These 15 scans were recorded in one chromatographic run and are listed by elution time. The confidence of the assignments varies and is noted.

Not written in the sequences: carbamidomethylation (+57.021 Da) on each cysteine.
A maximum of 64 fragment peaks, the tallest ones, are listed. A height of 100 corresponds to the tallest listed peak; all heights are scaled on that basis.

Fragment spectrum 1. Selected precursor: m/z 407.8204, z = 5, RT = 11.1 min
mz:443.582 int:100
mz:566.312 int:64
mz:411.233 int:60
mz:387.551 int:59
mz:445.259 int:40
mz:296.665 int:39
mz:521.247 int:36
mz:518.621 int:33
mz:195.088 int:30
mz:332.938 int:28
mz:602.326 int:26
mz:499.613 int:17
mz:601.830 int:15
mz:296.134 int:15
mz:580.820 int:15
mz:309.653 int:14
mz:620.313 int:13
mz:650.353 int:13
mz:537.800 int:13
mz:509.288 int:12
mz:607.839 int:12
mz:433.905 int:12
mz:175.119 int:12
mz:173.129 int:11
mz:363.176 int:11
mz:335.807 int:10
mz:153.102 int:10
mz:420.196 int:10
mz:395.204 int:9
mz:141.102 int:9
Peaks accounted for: -
Putative peptide: no reliable match

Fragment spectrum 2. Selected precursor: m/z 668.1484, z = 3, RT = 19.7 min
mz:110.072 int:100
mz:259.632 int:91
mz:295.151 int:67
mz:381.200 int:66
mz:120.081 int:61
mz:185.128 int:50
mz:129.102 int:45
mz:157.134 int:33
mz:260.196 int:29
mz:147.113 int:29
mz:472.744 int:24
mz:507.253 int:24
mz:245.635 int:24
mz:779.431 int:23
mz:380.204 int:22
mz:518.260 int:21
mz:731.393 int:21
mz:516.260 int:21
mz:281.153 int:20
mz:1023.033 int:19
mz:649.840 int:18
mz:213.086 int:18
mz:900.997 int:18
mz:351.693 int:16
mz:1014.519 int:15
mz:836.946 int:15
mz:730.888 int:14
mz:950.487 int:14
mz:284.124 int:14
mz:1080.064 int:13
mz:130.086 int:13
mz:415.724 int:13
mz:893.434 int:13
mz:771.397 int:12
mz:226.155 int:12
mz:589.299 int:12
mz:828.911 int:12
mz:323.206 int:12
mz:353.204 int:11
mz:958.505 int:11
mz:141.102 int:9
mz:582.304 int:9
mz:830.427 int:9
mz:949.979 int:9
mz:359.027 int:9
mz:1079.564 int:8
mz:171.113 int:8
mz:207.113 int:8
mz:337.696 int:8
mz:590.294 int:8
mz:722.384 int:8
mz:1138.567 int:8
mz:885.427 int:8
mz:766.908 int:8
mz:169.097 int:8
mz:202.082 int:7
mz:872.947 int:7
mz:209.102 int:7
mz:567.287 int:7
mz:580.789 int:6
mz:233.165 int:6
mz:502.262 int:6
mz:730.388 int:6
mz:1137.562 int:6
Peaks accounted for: -
Putative peptide: unassigned

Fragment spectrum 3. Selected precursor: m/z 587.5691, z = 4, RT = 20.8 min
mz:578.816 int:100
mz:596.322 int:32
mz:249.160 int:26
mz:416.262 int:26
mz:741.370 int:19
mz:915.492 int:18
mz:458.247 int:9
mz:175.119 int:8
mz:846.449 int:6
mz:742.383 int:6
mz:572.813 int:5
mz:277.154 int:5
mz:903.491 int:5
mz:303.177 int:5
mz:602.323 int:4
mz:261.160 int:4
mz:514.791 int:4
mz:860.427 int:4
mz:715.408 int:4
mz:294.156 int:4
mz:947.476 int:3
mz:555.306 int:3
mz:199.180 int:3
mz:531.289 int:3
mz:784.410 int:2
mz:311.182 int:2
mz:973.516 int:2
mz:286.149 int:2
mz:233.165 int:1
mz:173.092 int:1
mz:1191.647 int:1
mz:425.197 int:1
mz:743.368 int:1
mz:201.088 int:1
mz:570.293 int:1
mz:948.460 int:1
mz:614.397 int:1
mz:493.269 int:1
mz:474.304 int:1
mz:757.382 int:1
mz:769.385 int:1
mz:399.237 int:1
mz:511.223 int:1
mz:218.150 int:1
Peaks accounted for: -
Putative peptide: no peptide assigned

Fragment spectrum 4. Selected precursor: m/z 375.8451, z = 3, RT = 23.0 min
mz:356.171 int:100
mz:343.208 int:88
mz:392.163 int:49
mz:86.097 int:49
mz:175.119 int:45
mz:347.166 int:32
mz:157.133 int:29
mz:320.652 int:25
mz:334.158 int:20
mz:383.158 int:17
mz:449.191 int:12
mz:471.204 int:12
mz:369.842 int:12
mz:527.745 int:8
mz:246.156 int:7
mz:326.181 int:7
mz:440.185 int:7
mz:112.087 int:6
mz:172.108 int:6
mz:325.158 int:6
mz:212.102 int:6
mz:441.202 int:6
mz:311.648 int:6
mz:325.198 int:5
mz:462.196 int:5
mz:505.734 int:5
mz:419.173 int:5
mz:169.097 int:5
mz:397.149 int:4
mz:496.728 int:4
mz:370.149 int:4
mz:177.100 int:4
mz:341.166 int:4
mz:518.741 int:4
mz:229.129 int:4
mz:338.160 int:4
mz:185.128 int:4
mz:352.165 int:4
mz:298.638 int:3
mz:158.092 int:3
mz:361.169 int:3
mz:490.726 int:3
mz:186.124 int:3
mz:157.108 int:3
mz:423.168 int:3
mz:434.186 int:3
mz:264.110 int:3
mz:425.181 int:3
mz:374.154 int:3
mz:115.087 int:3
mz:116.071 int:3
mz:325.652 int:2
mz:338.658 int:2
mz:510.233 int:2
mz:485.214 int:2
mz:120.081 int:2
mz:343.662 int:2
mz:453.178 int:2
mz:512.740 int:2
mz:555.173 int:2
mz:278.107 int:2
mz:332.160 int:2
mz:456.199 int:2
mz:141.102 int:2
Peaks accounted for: -
Putative peptide: no reliable match

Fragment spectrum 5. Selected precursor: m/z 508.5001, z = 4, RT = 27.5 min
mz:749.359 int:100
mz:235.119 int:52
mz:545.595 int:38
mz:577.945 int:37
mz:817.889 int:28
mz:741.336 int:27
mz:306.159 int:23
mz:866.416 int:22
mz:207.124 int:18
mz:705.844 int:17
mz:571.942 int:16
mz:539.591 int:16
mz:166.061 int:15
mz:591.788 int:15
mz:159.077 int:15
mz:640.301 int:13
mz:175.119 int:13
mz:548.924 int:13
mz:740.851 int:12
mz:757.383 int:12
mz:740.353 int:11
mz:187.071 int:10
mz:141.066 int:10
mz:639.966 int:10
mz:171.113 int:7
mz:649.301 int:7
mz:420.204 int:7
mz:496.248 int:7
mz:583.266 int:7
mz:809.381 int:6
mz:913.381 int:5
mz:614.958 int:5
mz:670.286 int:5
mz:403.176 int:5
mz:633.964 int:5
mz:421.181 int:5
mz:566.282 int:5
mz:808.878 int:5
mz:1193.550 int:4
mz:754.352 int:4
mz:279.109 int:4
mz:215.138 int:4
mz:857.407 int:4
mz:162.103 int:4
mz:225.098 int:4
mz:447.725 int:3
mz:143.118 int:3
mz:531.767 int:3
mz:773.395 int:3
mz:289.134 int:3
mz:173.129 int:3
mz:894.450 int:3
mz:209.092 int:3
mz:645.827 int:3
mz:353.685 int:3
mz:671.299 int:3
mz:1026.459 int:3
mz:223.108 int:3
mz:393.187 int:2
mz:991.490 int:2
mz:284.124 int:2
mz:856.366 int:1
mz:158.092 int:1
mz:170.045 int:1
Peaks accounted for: y1 175.12; y2 306.16; y3 420.20; y4 583.27; y6 741.34; y7 856.37; y8 913.38; y9 1026.46; y10^2 591.79; y11^2 649.30; y12^2 705.84; y13^2 749.36; y14^2 817.89; y14^3 545.60; y15^2 866.42; y15^3 577.95; y17^3 639.97; b2 171.11; b12^2 645.83; y1-NH3 158.09; y2-NH3 289.13; y3-NH3 403.18; y11-H2O^2 640.30; y13-H2O^2 740.35; y13-NH3^2 740.85; y14-H2O^2 808.88; y14-NH3^2 809.38; y15-H2O^2 857.41; a2 143.12; int. AS-H2O 141.07; int. AS 159.08; int. GE 187.07; int. PH-CO 207.12; int. HS 225.10; int. PH 235.12; int. GEP 284.12; int. GEPH 421.18
Putative peptide: LGEPHSIDRLGDASYNMR
Match probability: 99%
Monoisotopic mass: 2029.9640 Da; Error: +3.6 ppm; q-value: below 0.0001; Species: Caulobacter vibrioides

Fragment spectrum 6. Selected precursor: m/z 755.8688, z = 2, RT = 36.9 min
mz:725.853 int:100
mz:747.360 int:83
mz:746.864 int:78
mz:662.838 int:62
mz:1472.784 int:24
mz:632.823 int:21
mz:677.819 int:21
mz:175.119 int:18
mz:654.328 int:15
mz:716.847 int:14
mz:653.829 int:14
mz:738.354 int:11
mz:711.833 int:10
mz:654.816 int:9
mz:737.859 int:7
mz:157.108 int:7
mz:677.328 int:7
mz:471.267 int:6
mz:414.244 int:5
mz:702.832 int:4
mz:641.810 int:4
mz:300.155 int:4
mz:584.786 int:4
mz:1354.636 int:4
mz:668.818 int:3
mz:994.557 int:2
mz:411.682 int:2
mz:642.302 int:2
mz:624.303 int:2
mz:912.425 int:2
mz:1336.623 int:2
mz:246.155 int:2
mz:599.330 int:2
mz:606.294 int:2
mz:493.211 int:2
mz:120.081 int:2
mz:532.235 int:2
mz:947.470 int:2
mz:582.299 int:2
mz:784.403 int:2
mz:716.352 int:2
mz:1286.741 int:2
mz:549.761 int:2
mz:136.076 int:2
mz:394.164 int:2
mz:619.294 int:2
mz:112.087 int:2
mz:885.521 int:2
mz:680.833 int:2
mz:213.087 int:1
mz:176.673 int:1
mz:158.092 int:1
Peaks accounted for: -
Putative peptide: no reliable match

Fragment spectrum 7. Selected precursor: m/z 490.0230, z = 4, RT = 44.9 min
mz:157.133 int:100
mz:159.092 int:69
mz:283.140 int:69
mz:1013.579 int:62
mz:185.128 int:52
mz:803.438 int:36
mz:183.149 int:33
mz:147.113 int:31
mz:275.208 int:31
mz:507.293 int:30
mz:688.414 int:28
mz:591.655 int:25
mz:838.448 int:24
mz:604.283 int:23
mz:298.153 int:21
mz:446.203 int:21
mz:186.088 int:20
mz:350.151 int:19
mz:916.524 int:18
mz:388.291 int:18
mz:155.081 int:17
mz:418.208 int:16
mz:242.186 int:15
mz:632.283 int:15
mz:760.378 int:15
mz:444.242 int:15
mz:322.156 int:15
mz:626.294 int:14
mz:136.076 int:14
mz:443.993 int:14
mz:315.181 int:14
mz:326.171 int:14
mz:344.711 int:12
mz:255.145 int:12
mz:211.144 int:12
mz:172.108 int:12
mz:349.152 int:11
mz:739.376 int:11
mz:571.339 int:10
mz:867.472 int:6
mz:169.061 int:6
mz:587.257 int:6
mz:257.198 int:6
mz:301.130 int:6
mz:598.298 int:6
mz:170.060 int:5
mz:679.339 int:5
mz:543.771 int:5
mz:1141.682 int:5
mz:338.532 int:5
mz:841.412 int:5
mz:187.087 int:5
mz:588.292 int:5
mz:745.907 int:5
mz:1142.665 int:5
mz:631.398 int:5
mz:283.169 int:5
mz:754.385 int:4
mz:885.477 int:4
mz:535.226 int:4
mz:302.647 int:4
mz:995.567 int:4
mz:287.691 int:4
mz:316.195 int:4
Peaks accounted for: y1 147.11; y2 275.21; y3 388.29; y4^2 287.69; y5 631.40; y6 688.41; y6^2 344.71; y7 803.44; y8 916.52; y9 1013.58; y9^2 507.29; y9^3 338.53; y10 1141.68; y10^2 571.34; y12^2 745.91; y14^2 838.45; y15^3 591.66; y15^4 443.99; b2 185.13; y2-H2O 257.20; y9-H2O 995.57; a2 157.13; int. PG 155.08; int. PL-CO 183.15; int. GQ 186.09; int. PL 211.14; int. IK 242.19; int. PGQ 283.14; int. GGW 301.13; int. WK 315.18; int. YW-CO 322.16; int. PLD 326.17; int. GQY 349.15; int. YW 350.15; int. PGQY 446.20; int. GQYW 535.23; int. PLDGGW 626.29; int. PGQYW 632.28; int. PGQYWK 760.38; immonium Y 136.08; immonium W 159.09; y15^4 M+1 444.24
Putative peptide: LAPGQYWKPLDGGWIKK
Match probability: 99%
Monoisotopic mass: 1956.0622 Da; Error: +0.4 ppm; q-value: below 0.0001; Species: Caulobacter vibrioides

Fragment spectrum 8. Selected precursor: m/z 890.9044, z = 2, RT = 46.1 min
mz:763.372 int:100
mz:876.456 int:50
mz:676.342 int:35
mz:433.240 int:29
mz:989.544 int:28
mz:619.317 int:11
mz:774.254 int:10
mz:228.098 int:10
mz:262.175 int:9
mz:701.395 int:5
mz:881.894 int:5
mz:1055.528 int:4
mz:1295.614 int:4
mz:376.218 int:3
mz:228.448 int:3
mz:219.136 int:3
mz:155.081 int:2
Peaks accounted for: -
Putative peptide: no reliable match

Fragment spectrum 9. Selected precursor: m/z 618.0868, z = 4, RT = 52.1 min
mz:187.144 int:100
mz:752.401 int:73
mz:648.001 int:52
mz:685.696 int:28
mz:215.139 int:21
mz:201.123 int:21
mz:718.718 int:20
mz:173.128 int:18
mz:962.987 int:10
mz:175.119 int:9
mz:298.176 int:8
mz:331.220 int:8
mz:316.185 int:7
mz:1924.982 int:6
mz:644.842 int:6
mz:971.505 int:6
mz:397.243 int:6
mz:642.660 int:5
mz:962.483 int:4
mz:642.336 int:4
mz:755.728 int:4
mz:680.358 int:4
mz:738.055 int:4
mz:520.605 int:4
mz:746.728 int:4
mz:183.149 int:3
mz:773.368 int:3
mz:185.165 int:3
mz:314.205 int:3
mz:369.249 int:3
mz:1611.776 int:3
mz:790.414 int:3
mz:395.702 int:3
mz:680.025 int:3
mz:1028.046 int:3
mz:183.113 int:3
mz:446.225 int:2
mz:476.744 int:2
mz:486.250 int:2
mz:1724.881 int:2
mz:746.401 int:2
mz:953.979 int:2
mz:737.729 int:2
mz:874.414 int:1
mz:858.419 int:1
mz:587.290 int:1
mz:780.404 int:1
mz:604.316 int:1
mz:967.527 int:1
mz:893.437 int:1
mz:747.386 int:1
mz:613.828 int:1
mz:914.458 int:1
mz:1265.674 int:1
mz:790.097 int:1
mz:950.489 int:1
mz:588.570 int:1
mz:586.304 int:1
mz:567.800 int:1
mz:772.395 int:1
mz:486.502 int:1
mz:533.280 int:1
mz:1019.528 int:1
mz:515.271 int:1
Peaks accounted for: y1 175.12; y2 331.22; y4 533.28; y5 604.32; y6^2 395.70; y7^2 446.23; y11^2 644.84; y13^2 780.40; y13^3 520.61; y17^2 971.51; y17^3 648.00; y18^2 1028.05; y18^3 685.70; y19^3 718.72; y20^3 752.40; y21^3 790.10; b2 215.14; b3 316.19; y4-H2O 515.27; y5-H2O 586.30; y5-NH3 587.29; y6-NH3 773.37; y7-NH3 874.41; y16-NH3^2 914.46; y17-NH3^2 962.99; y18-NH3^2 1019.53; b3-H2O 298.18; b4-H2O 397.24; a2 187.14; precursor-NH3^4 613.83; int. TV-CO 173.13; int. TV-H2O 183.11; int. TV 201.12; int. LTV 314.21
Putative peptide: TLTVLPLGDRDIANVTWASDRR
Match probability: 99%
Monoisotopic mass: 2468.3136 Da; Error: +1.8 ppm; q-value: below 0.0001; Species: Caulobacter vibrioides

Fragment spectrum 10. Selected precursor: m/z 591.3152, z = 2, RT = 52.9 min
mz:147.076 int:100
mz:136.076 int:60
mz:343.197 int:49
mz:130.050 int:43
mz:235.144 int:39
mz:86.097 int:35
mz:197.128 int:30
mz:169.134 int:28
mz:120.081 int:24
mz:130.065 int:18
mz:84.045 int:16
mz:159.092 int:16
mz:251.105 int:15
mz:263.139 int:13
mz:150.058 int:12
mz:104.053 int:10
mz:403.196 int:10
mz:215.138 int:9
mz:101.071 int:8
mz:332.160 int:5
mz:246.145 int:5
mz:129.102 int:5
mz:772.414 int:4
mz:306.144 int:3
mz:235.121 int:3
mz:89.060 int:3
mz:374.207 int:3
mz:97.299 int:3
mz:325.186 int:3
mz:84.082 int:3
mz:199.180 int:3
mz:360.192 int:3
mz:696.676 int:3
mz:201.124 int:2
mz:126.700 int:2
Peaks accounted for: -
Putative peptide: no confident match

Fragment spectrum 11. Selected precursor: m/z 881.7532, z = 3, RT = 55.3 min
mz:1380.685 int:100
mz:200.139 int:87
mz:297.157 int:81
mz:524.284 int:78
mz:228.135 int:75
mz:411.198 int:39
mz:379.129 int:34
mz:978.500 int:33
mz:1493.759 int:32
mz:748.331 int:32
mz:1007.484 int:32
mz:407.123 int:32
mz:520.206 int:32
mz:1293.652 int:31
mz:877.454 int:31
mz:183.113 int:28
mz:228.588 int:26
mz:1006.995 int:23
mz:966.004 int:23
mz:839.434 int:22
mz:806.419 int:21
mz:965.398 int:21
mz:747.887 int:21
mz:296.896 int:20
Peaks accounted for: -
Putative peptide: unidentified

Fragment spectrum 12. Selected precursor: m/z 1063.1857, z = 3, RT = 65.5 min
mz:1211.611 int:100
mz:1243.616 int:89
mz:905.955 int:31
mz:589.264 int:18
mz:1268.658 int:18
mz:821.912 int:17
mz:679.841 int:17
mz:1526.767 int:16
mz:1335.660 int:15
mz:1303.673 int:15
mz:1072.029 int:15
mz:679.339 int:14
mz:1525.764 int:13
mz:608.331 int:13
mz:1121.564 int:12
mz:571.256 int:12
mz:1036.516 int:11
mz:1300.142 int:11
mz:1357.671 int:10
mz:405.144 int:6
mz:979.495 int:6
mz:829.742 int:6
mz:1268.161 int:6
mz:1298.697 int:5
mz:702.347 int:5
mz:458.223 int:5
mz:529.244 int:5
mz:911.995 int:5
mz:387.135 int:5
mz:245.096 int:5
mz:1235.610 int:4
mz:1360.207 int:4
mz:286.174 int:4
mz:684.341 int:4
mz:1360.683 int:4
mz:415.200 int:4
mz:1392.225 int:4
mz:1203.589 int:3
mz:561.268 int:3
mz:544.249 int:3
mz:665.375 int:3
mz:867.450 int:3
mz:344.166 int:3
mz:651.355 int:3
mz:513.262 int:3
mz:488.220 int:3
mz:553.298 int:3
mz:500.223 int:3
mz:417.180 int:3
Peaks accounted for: y14^2 821.91; y16^2 905.96; y17^2 979.50; y18^2 1036.52; y19^2 1072.03; y20^2 1121.56; y22^2 1243.62; y23^2 1300.14; y24^2 1335.66; y25^2 1392.23; b4 405.14; b6 589.26; b7 702.35; y22-CH4SO^2 1211.61; y24-CH4SO^2 1303.67; y25-CH4SO^2 1360.21; b4-H2O 387.14; b6-H2O 571.26; b7-H2O 684.34; a6 561.27; int. PM(+15.99) 245.10; int. TLA 286.17; int. PM(+15.99)V 344.17; int. PM(+15.99)VA 415.20; int. PM(+15.99)VAN 529.24
Putative peptide: GMDTLALPM(+15.99)VANFPAPPTEEASTAIWRER
Match probability: 90%
Monoisotopic mass: 3186.5478 Da; Error: -3.9 ppm; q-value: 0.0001; Species: Caulobacter vibrioides

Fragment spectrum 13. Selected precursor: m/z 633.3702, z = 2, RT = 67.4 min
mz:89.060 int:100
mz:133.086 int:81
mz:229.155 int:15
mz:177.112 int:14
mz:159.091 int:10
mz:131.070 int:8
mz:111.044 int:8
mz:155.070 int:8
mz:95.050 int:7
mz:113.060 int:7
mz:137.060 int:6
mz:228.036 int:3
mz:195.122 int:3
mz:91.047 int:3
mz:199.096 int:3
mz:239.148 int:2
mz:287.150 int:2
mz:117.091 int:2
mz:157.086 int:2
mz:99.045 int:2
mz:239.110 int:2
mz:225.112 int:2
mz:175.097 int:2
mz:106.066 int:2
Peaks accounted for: -
Putative peptide: no reliable match

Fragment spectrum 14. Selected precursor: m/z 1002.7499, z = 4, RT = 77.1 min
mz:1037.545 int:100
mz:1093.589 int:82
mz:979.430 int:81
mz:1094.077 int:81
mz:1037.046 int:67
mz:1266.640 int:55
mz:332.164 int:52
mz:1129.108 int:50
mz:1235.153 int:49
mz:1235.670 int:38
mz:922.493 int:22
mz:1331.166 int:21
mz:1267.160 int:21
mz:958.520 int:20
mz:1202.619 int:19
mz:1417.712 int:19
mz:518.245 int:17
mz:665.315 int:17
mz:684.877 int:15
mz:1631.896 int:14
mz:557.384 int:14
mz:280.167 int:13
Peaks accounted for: y4 557.38; y12^2 684.88; y16^2 922.49; y19^2 1037.05; y20^2 1093.59; y21^2 1129.11; y22^2 1202.62; y24^2 1266.64; y25^2 1331.17; b3 332.16; b4 518.25; b5 665.32; b9 979.43; y19^2 M+1 1037.55
Putative peptide: M(+15.99)IAWFGGAEPVTAEGAM(+15.99)ALASAYQAIGQNPQATDLIRR
Match probability: 90%
Monoisotopic mass: 4006.9670 Da; Error: +0.9 ppm; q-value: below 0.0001; Species: Caulobacter vibrioides

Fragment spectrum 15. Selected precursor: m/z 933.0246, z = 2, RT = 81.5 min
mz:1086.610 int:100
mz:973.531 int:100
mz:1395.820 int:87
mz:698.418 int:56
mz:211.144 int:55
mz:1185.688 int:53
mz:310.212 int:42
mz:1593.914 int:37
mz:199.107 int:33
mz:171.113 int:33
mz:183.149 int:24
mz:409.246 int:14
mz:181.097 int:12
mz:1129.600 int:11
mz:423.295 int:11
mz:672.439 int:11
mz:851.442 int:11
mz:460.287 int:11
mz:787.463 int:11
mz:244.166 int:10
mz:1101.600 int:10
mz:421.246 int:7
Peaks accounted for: y4 460.29; y6 672.44; y7 787.46; y9 973.53; y10 1086.61; y11 1185.69; y13 1395.82; y13^2 698.42; y15 1593.91; int. LG 171.11; int. PT-H2O 181.10; int. PL-CO 183.15; int. PT 199.11; int. PL 211.14; int. PLV 310.21; int. PTPL 409.25; int. PLVL 423.30
Putative peptide: DGVPTPLVLGEDLVLTAR
Match probability: 90%
Monoisotopic mass: 1864.0306 Da; Error: +2.2 ppm; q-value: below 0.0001; Species: Caulobacter vibrioides

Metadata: Organism(s): Caulobacter vibrioides. Sample details: strain: NA1000 derivative; material: cells; extract: anti-FLAG co-immunoprecipitation after formaldehyde crosslinking. Enzyme used for proteolysis: trypsin. The instrument was Q Exactive Plus, and the fragmentation method was HCD.